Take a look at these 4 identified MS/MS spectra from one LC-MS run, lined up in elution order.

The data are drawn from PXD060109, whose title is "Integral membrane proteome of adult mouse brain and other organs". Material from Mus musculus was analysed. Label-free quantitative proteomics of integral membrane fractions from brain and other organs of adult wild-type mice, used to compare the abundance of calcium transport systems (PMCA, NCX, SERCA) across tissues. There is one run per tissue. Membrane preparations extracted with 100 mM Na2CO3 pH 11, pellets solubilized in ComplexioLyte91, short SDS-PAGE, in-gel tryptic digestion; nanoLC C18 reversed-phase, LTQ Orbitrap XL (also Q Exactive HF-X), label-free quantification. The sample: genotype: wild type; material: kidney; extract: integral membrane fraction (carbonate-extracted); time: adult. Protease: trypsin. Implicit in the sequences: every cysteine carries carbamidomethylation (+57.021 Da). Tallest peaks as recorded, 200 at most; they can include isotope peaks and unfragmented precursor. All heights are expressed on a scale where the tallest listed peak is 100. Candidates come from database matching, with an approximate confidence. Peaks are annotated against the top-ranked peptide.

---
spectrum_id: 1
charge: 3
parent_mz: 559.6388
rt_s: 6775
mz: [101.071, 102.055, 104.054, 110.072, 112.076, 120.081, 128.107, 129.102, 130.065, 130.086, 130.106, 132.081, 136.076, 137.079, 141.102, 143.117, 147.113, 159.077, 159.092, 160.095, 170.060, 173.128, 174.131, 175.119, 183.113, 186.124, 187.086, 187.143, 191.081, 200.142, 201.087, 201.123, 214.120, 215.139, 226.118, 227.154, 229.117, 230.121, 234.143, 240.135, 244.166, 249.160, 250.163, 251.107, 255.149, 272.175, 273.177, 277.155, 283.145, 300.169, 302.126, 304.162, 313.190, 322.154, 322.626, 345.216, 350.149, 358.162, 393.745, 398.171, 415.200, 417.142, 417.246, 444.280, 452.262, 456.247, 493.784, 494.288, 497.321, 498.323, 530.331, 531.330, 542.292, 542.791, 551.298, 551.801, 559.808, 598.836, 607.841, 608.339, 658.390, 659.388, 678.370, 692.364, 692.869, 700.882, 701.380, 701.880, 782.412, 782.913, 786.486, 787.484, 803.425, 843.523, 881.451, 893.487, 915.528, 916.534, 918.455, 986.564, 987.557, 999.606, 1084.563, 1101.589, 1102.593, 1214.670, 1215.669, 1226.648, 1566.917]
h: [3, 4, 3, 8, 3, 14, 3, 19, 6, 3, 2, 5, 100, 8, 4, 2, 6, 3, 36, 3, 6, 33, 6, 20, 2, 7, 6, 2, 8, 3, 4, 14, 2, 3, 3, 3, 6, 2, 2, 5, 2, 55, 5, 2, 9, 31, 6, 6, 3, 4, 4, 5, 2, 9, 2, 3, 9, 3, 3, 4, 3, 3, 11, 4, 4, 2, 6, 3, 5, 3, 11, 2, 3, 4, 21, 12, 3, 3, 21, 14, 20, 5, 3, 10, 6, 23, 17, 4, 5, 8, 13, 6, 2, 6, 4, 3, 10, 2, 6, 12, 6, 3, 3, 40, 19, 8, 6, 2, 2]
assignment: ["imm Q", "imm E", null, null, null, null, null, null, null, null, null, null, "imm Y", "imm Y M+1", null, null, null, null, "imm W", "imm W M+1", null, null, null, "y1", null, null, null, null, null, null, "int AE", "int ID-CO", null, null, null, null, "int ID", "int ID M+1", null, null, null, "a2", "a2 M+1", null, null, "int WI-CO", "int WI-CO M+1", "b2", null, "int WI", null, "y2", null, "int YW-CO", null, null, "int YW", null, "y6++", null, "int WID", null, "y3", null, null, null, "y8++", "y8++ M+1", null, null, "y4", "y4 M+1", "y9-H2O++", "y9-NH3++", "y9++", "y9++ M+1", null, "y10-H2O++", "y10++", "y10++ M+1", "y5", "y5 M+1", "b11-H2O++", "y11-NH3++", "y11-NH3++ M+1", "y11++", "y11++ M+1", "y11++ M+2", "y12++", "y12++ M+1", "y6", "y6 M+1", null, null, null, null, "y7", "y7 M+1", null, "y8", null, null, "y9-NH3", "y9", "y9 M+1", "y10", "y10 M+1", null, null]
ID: LYWIDAEKQIIER 0.99

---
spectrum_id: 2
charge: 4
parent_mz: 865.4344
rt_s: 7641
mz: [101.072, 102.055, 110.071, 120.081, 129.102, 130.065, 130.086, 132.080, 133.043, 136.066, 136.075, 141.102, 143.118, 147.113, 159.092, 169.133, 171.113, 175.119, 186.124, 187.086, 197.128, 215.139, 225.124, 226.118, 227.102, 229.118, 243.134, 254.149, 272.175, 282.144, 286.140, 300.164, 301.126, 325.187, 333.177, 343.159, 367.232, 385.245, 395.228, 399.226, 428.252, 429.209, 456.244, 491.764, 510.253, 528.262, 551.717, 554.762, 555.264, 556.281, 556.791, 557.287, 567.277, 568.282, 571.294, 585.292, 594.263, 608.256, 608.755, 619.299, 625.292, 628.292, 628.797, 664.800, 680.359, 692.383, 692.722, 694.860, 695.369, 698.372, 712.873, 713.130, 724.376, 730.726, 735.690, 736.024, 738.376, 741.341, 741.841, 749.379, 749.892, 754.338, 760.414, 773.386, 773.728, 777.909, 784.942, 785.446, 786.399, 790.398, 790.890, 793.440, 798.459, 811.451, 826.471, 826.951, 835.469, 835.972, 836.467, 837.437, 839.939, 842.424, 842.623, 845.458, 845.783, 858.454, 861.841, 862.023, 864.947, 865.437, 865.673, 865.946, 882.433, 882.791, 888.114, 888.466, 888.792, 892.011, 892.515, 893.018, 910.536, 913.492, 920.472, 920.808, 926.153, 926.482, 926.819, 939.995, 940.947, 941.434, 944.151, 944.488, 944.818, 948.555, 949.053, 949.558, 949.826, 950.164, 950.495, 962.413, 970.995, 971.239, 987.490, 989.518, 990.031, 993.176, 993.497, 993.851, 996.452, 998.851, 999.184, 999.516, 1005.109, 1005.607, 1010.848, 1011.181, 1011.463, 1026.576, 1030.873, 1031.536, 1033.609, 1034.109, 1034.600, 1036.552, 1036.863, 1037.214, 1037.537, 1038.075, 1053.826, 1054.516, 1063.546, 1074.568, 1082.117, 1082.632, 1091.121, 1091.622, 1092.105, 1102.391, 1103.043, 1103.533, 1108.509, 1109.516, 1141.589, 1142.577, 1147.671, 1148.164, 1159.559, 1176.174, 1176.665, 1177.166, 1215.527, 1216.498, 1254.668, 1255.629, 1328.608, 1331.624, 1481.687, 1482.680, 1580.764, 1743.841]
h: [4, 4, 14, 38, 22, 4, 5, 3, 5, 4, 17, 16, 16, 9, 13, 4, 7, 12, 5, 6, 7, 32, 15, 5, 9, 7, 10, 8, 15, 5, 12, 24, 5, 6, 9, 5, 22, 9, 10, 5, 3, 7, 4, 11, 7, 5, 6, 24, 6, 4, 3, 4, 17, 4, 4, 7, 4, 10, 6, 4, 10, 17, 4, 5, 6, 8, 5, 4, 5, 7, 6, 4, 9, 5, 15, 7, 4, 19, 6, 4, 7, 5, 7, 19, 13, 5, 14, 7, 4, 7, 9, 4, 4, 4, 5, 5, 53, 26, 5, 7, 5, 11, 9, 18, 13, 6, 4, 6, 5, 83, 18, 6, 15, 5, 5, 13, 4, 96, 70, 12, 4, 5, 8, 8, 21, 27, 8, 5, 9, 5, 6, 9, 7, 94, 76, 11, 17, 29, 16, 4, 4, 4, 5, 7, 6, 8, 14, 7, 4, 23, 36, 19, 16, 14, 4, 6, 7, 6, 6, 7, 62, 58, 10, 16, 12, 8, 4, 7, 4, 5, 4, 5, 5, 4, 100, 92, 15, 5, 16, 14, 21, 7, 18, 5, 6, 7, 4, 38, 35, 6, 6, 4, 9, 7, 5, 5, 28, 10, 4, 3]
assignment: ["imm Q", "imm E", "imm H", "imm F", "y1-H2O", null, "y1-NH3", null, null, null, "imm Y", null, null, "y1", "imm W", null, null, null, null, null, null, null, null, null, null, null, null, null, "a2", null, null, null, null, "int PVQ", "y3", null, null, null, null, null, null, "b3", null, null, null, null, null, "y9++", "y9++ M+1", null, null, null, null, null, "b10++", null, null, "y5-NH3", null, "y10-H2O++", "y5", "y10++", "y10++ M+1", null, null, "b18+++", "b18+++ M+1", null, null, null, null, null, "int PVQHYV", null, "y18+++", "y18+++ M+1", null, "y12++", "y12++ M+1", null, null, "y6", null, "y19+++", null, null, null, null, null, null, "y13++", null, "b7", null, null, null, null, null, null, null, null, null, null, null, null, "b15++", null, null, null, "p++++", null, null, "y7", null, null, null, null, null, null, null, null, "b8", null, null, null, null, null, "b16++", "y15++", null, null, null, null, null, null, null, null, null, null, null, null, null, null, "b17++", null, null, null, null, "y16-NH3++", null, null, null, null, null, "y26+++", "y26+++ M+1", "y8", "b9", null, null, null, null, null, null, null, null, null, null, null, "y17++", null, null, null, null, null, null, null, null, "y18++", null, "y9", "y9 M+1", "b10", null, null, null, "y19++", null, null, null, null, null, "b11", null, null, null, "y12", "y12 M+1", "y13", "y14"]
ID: LWEAGKLDLDLPVQHYVPEFPEKEYEGEK 0.98

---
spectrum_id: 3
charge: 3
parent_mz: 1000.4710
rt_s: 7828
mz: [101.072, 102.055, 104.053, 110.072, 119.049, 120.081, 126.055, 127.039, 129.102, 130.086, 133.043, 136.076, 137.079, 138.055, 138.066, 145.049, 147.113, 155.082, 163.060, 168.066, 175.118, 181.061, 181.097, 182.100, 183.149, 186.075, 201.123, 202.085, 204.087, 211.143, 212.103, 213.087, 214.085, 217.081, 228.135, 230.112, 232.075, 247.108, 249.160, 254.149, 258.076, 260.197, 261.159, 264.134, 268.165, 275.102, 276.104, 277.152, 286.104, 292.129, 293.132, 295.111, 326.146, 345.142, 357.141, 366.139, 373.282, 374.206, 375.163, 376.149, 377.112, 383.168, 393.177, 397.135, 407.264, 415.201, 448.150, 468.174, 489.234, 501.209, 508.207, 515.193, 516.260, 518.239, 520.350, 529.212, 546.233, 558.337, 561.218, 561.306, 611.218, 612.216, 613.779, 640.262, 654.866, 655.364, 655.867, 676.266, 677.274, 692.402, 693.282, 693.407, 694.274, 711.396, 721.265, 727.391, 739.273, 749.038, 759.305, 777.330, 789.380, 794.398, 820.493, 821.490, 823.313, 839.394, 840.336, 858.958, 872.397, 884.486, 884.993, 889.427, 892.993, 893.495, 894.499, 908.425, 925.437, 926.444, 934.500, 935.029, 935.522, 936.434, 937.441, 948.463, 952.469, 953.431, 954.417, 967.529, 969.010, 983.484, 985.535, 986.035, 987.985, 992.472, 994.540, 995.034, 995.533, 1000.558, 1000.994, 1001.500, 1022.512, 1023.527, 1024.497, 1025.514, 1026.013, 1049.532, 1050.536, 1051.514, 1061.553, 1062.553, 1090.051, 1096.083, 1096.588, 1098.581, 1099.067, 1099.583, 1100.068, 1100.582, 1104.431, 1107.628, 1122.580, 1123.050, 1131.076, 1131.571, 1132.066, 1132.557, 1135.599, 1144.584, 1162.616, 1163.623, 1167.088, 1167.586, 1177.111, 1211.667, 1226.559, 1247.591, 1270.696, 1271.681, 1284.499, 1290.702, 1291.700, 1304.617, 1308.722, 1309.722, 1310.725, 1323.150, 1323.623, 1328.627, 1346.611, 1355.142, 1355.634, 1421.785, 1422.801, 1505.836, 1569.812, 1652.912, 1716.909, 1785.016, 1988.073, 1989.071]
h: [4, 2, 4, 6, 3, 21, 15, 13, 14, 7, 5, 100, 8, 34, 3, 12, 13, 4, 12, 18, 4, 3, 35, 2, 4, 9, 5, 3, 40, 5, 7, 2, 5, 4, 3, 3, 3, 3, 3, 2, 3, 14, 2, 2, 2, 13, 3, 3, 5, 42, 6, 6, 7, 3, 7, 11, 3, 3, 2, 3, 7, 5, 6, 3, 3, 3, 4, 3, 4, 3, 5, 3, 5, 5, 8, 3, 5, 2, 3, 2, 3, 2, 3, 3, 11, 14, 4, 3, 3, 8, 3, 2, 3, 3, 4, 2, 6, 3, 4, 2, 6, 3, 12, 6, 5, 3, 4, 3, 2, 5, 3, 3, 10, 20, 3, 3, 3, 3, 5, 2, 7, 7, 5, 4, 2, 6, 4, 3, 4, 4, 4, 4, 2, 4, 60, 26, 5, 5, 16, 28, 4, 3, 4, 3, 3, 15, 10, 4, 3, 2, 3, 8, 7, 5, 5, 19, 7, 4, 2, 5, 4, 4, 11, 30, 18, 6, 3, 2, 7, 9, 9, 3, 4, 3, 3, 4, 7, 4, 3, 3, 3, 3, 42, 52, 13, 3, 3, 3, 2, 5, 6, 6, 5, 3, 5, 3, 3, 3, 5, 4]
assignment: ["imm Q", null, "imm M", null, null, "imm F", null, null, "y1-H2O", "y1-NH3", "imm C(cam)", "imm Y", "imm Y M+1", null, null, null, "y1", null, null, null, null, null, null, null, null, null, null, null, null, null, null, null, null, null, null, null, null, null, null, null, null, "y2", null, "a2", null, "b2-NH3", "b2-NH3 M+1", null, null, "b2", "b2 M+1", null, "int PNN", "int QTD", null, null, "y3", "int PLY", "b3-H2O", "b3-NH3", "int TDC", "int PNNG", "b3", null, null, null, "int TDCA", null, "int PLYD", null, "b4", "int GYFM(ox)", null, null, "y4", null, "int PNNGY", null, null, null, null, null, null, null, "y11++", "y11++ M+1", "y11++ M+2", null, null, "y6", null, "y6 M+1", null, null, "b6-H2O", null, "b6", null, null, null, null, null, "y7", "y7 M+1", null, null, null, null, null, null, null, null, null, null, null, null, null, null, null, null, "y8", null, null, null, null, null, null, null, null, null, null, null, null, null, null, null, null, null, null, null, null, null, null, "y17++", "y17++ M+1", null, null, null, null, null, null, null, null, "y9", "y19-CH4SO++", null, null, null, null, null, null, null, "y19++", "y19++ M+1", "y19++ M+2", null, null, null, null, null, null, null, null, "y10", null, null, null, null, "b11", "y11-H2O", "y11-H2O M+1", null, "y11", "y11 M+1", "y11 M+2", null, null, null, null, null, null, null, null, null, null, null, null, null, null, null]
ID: YQTDCAPNNGYFM(ox)IPLYDKGDFILK 0.99

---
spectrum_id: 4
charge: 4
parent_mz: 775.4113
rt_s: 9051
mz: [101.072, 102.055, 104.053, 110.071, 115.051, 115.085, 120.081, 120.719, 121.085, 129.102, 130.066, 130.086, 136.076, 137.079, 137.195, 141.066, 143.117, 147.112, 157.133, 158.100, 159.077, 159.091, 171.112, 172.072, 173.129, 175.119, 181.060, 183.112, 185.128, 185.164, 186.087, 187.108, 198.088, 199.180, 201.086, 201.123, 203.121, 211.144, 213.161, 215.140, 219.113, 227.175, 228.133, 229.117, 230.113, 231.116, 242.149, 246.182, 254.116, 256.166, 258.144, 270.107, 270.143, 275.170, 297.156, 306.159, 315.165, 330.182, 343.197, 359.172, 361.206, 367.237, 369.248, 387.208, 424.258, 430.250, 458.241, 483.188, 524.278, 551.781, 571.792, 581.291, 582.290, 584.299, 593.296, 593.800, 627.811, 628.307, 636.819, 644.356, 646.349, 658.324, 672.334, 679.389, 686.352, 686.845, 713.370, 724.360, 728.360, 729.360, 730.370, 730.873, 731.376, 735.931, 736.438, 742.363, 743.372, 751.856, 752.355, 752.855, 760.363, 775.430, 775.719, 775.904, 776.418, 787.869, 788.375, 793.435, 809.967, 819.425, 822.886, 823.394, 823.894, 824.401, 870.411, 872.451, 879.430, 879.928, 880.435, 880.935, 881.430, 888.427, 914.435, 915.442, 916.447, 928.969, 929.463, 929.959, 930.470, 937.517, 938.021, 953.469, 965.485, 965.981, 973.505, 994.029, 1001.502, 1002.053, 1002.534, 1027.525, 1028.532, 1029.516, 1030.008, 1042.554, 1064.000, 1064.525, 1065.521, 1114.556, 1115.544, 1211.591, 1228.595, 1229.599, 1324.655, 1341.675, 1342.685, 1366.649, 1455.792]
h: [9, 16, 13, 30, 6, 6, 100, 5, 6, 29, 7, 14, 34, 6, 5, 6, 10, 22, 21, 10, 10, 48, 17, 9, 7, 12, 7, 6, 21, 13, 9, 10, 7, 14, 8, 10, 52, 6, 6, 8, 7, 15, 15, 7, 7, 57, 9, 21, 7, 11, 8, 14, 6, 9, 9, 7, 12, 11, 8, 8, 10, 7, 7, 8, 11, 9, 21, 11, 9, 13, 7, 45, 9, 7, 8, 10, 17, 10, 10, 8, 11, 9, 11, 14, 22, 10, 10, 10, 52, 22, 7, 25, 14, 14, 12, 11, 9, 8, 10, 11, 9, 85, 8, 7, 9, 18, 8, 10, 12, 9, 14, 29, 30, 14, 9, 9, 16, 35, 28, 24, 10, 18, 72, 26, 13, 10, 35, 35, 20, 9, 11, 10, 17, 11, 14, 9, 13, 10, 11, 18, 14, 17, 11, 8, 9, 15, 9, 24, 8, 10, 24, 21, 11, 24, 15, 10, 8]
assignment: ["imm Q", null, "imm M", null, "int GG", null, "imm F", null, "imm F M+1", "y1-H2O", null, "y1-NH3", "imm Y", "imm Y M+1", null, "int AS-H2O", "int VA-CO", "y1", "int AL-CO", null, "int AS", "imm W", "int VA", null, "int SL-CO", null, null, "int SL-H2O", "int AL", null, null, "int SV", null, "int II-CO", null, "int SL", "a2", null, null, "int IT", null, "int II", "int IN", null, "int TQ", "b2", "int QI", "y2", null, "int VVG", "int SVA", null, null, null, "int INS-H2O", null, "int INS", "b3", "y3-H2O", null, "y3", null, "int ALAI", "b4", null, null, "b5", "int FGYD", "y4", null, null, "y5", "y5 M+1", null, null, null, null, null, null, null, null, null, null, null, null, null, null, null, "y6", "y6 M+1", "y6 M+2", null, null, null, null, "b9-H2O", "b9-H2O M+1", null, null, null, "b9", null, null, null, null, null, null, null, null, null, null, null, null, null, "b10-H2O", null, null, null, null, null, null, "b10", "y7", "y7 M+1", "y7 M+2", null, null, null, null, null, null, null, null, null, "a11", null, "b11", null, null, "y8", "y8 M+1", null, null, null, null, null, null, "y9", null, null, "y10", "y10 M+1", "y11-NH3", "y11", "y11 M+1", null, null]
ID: MVVGASGGTQITTSVALAIINSLWFGYDVK 0.99